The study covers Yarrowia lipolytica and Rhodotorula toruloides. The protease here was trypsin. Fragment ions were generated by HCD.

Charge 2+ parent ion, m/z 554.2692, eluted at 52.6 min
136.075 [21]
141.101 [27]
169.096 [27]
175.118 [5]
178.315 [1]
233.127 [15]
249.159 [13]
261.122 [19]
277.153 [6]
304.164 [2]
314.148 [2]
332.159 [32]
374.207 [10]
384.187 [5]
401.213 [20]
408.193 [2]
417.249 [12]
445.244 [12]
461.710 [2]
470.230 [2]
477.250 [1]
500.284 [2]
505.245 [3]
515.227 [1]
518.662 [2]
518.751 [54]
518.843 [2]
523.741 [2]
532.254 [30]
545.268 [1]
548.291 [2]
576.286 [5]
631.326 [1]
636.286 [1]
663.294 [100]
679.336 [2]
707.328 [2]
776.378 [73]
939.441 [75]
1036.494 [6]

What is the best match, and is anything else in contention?
APYIMMPER
P(correct): 0.99
Other contenders: n/a

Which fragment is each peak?
y1 175.118, y2 304.164, y3 401.213, y4 532.254, y5 663.294, y6 776.378, y7 939.441, y7^2 470.230, y8 1036.494, y8^2 518.751, b2 169.096, b3 332.159, b4 445.244, b5 576.286, b6 707.328, y3-NH3 384.187, y4-NH3 515.227, y7-NH3^2 461.710, b3-H2O 314.148, a2 141.101, a4 417.249, a5 548.291, precursor-H2O^2 545.268, PY-CO internal 233.127, YI-CO internal 249.159, PY internal 261.122, YI internal 277.153, PYI internal 374.207, YIM internal 408.193, PYIM internal 505.245, PYIMM internal 636.286, imm Y 136.075

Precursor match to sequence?
Error -1.3 ppm vs. calculated m/z 554.2699.